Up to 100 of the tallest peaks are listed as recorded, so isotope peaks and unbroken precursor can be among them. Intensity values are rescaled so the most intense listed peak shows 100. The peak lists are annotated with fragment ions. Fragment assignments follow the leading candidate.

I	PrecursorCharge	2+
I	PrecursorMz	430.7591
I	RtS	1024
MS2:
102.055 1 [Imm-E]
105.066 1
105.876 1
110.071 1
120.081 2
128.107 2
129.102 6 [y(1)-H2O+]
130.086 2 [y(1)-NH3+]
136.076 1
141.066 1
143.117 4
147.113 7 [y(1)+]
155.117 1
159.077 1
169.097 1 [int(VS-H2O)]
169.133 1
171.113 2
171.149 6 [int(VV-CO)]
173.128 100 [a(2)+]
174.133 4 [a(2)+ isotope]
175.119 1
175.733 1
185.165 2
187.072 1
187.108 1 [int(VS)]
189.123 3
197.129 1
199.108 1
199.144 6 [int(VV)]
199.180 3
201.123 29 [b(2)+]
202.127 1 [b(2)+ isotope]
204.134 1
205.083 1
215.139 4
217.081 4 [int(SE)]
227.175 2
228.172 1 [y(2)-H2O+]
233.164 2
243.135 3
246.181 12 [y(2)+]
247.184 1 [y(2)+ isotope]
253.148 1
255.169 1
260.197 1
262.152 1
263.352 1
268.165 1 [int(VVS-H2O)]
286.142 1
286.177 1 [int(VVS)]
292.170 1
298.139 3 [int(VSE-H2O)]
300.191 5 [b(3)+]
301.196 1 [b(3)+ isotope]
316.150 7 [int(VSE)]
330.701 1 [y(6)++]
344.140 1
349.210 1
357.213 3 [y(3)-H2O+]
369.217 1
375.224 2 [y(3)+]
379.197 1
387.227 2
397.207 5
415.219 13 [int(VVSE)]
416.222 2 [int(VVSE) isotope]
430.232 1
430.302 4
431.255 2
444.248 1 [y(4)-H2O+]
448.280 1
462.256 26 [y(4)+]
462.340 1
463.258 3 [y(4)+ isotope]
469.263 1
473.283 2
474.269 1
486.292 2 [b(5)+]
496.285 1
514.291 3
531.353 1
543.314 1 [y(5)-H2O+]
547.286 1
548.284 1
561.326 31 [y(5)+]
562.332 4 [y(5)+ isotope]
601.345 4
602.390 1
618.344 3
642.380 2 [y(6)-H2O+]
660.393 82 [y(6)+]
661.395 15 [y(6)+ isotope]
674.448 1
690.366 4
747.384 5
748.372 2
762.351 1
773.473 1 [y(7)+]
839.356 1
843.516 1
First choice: SIVVSEVK (0.99)
Modified residues: none; Calculated monoisotopic mass: 859.5015 Da; Error: +2.5 ppm; Protein match: Small ribosomal subunit protein uS17 (rpsQ, F0RF01); Location: 22-29; Organism: Cellulophaga lytica; Neutral mass: 859.504 Da

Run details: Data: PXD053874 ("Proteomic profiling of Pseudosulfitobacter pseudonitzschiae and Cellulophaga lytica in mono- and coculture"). Species in the dataset: Cellulophaga lytica and Pseudosulfitobacter pseudonitzschiae. Recorded for this sample: material: cells from agar colonies; medium: RMAR agar (1.2% agar). The digesting enzyme was trypsin. Precursors were fragmented using HCD; instrument: Orbitrap Exploris 480.